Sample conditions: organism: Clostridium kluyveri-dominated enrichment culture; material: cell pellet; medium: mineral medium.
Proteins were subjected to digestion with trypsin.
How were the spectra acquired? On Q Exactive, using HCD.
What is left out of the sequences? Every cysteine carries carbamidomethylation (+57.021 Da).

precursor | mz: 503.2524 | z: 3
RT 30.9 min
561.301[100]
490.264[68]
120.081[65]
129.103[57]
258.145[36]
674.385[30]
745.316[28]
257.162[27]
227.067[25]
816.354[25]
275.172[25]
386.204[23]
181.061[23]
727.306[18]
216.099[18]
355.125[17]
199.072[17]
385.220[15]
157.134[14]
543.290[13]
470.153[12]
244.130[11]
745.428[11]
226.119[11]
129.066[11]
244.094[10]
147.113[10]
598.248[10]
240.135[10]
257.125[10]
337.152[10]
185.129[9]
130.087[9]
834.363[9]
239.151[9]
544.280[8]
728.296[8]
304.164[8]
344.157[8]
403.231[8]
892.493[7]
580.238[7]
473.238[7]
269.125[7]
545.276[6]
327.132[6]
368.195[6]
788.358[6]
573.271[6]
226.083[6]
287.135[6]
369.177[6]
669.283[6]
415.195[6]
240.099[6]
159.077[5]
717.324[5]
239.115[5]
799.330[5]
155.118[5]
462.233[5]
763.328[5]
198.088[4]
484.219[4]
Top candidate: EDQDKFALASQQK (prob. 0.99)
Calculated mass: 1506.7314 Da
Explained intensity: 78%
Order taken from the database: E1-K5
Peak annotations:
* 561.301 = y5+
* 490.264 = y4+
* 120.081 = Imm-F
* 129.103 = y1-H2O+
* 258.145 = y2-NH3+
* 674.385 = y6+
* 745.316 = b6-H2O+
* 257.162 = y2-H2O+
* 227.067 = b2-H2O+
* 816.354 = b7-H2O+
* 275.172 = y2+
* 386.204 = y3-NH3+
* 216.099 = internal-SQ
* 355.125 = b3-H2O+
* 385.220 = y3-H2O+
* 157.134 = internal-AL-CO
* 543.290 = y5-H2O+
* 470.153 = b4-H2O+
* 244.130 = internal-DK
* 745.428 = y7+
* 244.094 = internal-DQ
* 147.113 = y1+
* 598.248 = b5-H2O+
* 257.125 = internal-QQ
* 185.129 = internal-AL
* 130.087 = y1-NH3+
* 834.363 = b7+
* 544.280 = y5-NH3+
* 344.157 = internal-SQQ
* 403.231 = y3+
* 892.493 = y8+
* 473.238 = y4-NH3+
* 269.125 = internal-ASQ-H2O
* 287.135 = internal-ASQ
* 415.195 = internal-ASQQ
* 159.077 = internal-AS
* 462.233 = internal-DKFA
* 763.328 = b6+
* 198.088 = internal-SQ-H2O